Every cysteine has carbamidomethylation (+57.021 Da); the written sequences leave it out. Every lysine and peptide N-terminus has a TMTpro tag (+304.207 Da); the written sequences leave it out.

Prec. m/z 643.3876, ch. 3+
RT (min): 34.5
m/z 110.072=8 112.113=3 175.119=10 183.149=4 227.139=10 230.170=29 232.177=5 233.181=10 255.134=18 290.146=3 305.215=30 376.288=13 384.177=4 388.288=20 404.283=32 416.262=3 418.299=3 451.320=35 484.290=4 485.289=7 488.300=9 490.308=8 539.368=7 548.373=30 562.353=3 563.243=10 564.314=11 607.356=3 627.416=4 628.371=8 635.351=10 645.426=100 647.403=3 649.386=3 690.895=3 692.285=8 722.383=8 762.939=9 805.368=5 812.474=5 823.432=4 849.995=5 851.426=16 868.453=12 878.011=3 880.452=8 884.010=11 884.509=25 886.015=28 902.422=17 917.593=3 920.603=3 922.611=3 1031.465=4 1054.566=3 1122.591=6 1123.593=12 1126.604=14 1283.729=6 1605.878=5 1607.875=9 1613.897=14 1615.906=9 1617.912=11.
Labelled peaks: 305.215 (whole tag) | 376.288 (a1) | 404.283 (b1) | 451.320 (y1) | 539.368 (y4^2) | 548.373 (y2) | 564.314 (b2) | 607.356 (a3) | 627.416 (y3-18) | 635.351 (b3) | 645.426 (y3) | 647.403 (y6^2) | 649.386 (internal SEK) | 690.895 (b7^2) | 722.383 (b4) | 762.939 (y8^2) | 823.432 (a5) | 851.426 (b5) | 1283.729 (b6)
Candidates, best first:
* VCASEKPPK (almost certain)
Elemental formula: C67[13C]21H149N15[15N]6O23S
Monoisotopic mass: 1927.1383 Da
Explained intensity: 45%
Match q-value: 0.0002
Protein match: Ubiquitin carboxyl-terminal hydrolase 5 (USP5, P45974)
Position in protein: 837-845
Protein's organism: Homo sapiens

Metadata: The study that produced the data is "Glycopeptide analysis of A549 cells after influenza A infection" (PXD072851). The sample: organism: Homo sapiens; influenza A virus; strain: A549; material: cells; fraction: F14. The protease here was trypsin. Ions fragmented via HCD.